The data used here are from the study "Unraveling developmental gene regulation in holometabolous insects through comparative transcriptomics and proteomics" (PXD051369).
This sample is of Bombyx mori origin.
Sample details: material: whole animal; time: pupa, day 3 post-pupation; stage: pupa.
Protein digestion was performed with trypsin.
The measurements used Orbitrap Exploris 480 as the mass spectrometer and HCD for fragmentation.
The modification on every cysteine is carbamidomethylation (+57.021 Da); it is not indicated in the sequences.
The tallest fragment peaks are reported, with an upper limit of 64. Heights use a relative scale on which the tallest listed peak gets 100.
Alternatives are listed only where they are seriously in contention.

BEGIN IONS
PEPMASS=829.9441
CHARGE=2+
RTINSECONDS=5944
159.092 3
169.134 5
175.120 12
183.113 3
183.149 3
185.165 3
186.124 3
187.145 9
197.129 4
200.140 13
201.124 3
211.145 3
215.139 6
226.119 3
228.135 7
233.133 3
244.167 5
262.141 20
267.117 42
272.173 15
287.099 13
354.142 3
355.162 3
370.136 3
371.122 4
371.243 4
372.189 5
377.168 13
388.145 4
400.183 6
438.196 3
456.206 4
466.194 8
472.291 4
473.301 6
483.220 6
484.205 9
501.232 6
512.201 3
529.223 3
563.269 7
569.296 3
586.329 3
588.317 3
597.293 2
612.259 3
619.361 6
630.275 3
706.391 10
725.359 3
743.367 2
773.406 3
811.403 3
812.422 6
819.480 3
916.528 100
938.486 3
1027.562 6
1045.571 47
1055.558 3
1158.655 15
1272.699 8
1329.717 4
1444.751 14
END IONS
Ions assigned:
m/z 175.120: y_1
m/z 183.113: internal LS-H2O
m/z 183.149: internal PL-CO
m/z 187.145: a_2
m/z 197.129: b_2-H2O
m/z 200.140: internal NI-CO
m/z 201.124: internal LS
m/z 211.145: internal PL
m/z 215.139: b_2
m/z 228.135: internal NI
m/z 272.173: y_2
m/z 287.099: internal N(+0.98)GN
m/z 371.243: y_3
m/z 388.145: internal TN(+0.98)GN
m/z 400.183: internal N(+0.98)GNI
m/z 472.291: y_4
m/z 483.220: b_5-H2O
m/z 484.205: b_5-NH3
m/z 501.232: b_5
m/z 597.293: b_6-NH3
m/z 619.361: y_5
m/z 706.391: y_6
m/z 743.367: b_7
m/z 773.406: y_14++
m/z 819.480: y_7
m/z 916.528: y_8
m/z 1027.562: y_9-H2O
m/z 1045.571: y_9
m/z 1158.655: y_10
m/z 1272.699: y_11
m/z 1329.717: y_12
m/z 1444.751: y_13
Plausible peptides: {"LTN(+0.98)GNIEPLSFTVPR": 0.99}
Modifications: deamidation on N3 | Formula: C74H119N19O24 | Monoisotopic mass: 1657.8675 Da | Precursor error: +3.7 ppm | Cleavages seen: 14 of 14 | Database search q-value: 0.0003 | Precursor neutral mass: 1657.874 Da